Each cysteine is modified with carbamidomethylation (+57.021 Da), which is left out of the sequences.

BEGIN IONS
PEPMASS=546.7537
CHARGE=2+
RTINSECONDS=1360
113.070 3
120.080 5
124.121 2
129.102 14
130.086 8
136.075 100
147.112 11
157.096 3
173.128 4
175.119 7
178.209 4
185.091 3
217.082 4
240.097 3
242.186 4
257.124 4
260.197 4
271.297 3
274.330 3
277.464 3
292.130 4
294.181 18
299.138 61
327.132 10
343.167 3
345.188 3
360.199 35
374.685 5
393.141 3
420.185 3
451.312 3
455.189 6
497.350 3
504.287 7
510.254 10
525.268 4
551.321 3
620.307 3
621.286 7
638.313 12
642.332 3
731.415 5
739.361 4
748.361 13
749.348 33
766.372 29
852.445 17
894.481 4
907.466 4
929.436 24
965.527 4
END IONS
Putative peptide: YYQQSEFK
ID confidence: secure
Modified residues: none
Bond coverage: 6 of 7
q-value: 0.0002
From protein: Uncharacterized protein (Fjoh_2067, A5FI73)
Organism: Flavobacterium johnsoniae
Precursor neutral mass: 1091.493 Da
Stretches of unproven order: S5-E6
What each peak is:
y1 147.11
y2 294.18
y4 510.25
y5 638.31
y6 766.37
y7 929.44
b2 327.13
b3 455.19
y1-18 129.10
y1-17 130.09
y5-18 620.31
y5-17 621.29
y6-18 748.36
y6-17 749.35
y6-18^2 374.69
a2 299.14
internal SE 217.08
internal QQ 257.12
internal YQ 292.13
internal YQQ 420.19
imm F 120.08
imm Y 136.08
Probable co-eluting peptide: KIIVDTYGGK (2+), giving b2 242.19, y5 525.27, y7 739.36, y8 852.45, y9 965.53

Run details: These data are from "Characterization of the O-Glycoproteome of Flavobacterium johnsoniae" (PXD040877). Sampled organism(s): Flavobacterium johnsoniae UW101. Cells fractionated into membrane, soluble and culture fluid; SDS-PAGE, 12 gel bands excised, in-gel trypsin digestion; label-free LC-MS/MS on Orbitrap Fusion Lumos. Sample details: strain: UW101; extract: SDS-PAGE gel bands, trypsin digest. Digestion was done with trypsin. Instrument = Orbitrap Fusion Lumos.